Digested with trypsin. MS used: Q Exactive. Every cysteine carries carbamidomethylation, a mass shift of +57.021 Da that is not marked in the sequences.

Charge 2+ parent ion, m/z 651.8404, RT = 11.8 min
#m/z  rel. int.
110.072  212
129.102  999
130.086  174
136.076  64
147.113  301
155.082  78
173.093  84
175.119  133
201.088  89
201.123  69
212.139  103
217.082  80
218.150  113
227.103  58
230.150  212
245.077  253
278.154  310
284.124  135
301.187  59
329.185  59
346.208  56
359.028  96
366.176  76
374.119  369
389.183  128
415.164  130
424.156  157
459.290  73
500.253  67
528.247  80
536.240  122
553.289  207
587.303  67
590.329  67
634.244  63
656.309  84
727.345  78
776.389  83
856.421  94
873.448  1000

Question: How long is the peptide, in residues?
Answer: 12 amino acid residues.

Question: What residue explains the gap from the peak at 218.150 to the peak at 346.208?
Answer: The observed gap, 128.058, agrees with the residue mass of glutamine (Q), 128.059.

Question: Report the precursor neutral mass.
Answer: 1301.666 Da, calculated as (m/z − 1.00728) × 2.

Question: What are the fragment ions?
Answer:
| m/z | ion |
|---|---|
| 129.102 | y1-H2O |
| 130.086 | y1-NH3 |
| 147.113 | y1 |
| 173.093 | a2 |
| 201.088 | b2 |
| 201.123 | y2-NH3 |
| 218.150 | y2 |
| 284.124 | b3-H2O |
| 301.187 | int. ATK |
| 329.185 | y3-NH3 |
| 346.208 | y3 |
| 415.164 | int. PGEM |
| 459.290 | y4 |
| 528.247 | int. PGEML |
| 590.329 | y5 |
| 656.309 | int. PGEMLQ |
| 776.389 | y7 |
| 856.421 | y8-NH3 |
| 873.448 | y8 |

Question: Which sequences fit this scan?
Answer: EATKPGEMLQAK
Assignment confidence: 0.99
Other possibilities: none close

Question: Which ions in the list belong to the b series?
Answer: b2.